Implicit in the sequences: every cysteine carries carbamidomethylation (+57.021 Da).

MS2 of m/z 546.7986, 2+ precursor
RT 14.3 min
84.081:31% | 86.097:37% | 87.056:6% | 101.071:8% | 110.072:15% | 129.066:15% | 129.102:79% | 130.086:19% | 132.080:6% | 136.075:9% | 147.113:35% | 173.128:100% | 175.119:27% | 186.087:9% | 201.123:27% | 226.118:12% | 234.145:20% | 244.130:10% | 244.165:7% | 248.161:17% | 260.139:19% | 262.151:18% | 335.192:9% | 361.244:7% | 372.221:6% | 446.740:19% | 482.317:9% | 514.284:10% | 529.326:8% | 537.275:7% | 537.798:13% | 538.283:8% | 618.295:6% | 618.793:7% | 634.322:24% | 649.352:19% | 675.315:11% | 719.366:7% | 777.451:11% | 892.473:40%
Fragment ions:
* 173.128 = a2
* 129.102 = y1-H2O
* 892.473 = y8
* 86.097 = immonium L/I
* 147.113 = y1
* 84.081 = immonium K-NH3
* 201.123 = b2
* 234.145 = y2
* 130.086 = y1-NH3
* 649.352 = y6
* 446.740 = y8++
* 537.798 = p-H2O++
* 777.451 = y7
* 244.130 = internal DK
* 335.192 = y3
* 538.283 = p-NH3++
* 87.056 = immonium N
Candidates:
  SIDKSNLTSK (prob. 99%)
Modified residues: none
Share of listed intensity explained: 65%
Protein: Calcium-activated chloride channel regulator 4 (CLCA4, Q14CN2)
Precursor neutral mass: 1091.583 Da
Order not fixed by the main ion series: S1-I2, S5-L7

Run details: enzyme=trypsin.